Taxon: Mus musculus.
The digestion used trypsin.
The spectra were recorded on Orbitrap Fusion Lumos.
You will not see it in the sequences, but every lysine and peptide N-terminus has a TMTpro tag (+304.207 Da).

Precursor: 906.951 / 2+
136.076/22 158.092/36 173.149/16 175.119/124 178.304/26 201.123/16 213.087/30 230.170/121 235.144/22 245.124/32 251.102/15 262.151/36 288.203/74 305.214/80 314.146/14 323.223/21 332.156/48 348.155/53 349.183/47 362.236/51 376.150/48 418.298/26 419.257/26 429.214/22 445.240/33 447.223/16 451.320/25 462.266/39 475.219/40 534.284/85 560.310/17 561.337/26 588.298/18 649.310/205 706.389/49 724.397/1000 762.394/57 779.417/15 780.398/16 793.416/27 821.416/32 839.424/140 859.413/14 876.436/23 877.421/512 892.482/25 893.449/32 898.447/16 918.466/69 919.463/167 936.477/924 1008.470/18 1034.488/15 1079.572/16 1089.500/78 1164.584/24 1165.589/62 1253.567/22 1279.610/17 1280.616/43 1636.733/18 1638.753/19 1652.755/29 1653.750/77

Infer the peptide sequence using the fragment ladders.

For precursor m/z 906.951 and charge 2+: neutral mass 1811.887 Da.

y series (read from the C-terminus; start 19.018, water plus a proton):
y1 175.119: +156.101 = R
y2 262.151: +87.032 = S
y3 349.183: +87.032 = S
y4 462.266: +113.083 = L/I
y5 561.337: +99.071 = V
y6 724.397: +163.060 = Y
y7 839.424: +115.027 = perhaps D
y8 936.477: +97.053 = P
y10 1164.584: +228.107 = a gap (could be D + L/I, or E + V, or M + P, in either order)
y11 1279.610: +115.026 = D
Beyond the last y ion, up to the whole peptide (MH+): 533.28 = a gap (could be D + N, after taking off the terminal +304.21, in either order)

b ions read from the N-terminal end; the starting point is a proton (1.007):
b1 362.236: +361.229 = G with the terminal +304.21
b2 419.257: +57.021 = G
b3 534.284: +115.027 = D
b4 649.310: +115.026 = D
b5 762.394: +113.084 = L/I
b6 877.421: +115.027 = D
b8 1089.500: +212.079 = a gap (could be D + P, in either order)

These steps get as far as GGDDLDP[115.027]YVLSSR, leaving the gaps open. Read L as L or I.

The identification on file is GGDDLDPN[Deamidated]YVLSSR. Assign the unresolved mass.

N[Deamidated] accounts for the 115.027 gap (calc. 115.027).
Calculated mass 1811.886 Da; observed 1811.887 Da.

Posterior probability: 99%
Assigned peaks:
- immonium Y, 136.076
- y_1-NH3, 158.092
- y_1, 175.119
- internal-LS, 201.123
- internal-DP, 213.087
- y_2-NH3, 245.124
- y_2, 262.151
- whole tag, 305.214
- y_3-NH3, 332.156
- y_3, 349.183
- b_1, 362.236
- internal-PN[Deamidated]Y, 376.150
- b_2, 419.257
- y_4-NH3, 445.240
- y_4, 462.266
- internal-PN[Deamidated]YV, 475.219
- b_3, 534.284
- y_5, 561.337
- internal-PN[Deamidated]YVL, 588.298
- b_4, 649.310
- y_6-H2O, 706.389
- y_6, 724.397
- b_5, 762.394
- y_7-H2O, 821.416
- y_7, 839.424
- b_6-H2O, 859.413
- b_6, 877.421
- y_8-H2O, 918.466
- y_8, 936.477
- b_8, 1089.500
- y_10, 1164.584
- y_11, 1279.610